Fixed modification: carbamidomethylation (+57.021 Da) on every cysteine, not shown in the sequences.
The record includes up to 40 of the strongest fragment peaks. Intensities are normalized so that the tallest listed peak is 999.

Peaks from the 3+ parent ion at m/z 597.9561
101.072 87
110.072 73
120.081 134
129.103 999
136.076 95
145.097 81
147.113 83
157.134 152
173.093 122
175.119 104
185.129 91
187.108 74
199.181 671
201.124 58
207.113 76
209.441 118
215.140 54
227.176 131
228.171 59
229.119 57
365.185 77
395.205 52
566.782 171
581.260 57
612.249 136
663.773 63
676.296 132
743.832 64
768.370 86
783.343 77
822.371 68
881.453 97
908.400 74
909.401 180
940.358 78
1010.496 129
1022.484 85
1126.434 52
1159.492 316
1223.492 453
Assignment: LLDVKPWDDETDM[Oxidation]AK
Est. probability: 99%
Lower-ranked matches: none close
Modified residues: oxidation on M13 | Monoisotopic mass: 1790.8397 Da | Error: +3.8 ppm | Matched intensity: 58% | Taxon: Homo sapiens | Neutral mass: 1790.846 Da | Order not shown by the fragments: D3-V4, D8-E10, T11-D12, M13-A14
Assigned peaks: y1 at 147.113 | y3 at 365.185 | y5 at 581.260 | y8 at 940.358 | y9 at 1126.434 | y10 at 1223.492 | y10^2 at 612.249 | y11^2 at 676.296 | y13^2 at 783.343 | b2 at 227.176 | y1-H2O at 129.103 | y2-NH3 at 201.124 | y10-CH4SO at 1159.492 | a2 at 199.181

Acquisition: Sampled organism(s): Homo sapiens. Recorded for this sample: material: stimulated saliva; extract: LysC and trypsin digest; method: nano-LC C18 reversed phase, Q Exactive HF, top12 DDA HCD. The fragments were produced by HCD.